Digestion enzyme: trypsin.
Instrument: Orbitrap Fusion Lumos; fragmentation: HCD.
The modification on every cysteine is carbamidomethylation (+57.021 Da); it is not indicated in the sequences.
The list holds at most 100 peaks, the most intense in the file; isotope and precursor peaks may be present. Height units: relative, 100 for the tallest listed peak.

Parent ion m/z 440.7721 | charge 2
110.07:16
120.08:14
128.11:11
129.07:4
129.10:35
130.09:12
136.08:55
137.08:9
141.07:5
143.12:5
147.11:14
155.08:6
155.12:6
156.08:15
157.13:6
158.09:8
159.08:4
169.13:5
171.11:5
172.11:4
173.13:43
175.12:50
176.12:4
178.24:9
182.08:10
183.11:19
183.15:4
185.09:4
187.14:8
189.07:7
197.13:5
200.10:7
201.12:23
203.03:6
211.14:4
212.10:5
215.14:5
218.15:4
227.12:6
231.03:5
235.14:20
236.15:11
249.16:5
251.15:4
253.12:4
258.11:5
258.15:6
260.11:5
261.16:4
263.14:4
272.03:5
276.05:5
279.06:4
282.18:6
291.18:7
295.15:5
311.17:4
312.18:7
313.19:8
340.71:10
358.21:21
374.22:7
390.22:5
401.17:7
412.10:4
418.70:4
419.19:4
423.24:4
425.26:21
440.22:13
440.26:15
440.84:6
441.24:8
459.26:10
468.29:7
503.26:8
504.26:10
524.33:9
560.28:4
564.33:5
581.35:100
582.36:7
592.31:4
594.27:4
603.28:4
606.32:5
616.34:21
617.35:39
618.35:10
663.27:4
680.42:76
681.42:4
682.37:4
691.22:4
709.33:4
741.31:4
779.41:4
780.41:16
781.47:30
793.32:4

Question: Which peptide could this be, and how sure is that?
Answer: VTVGVLHR
Est. probability: 99%

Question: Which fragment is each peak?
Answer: y(5) (581.35) | y(6) (680.42) | y(1) (175.12) | a(2) (173.13) | y(7) (781.47) | b(2) (201.12) | y(3) (425.26) | b(2)-H2O (183.11) | immonium H (110.07) | y(6) 2+ (340.71) | y(4) (524.33) | y(1)-NH3 (158.09) | y(2) (312.18) | y(5) 2+ (291.18) | y(5) isotope (582.36) | b(3)-H2O (282.18) | int(TVG) (258.15) | y(5)-NH3 (564.33) | y(2)-NH3 (295.15) | y(6) isotope (681.42) | y(1) isotope (176.12) | int(LH) (251.15)
Another precursor seems to contribute: VYLEQAR/2 at m/z 439.74, with b(2) (263.14) | y(3) (374.22) | y(4) (503.26) | y(5) (616.34) | y(6) (779.41)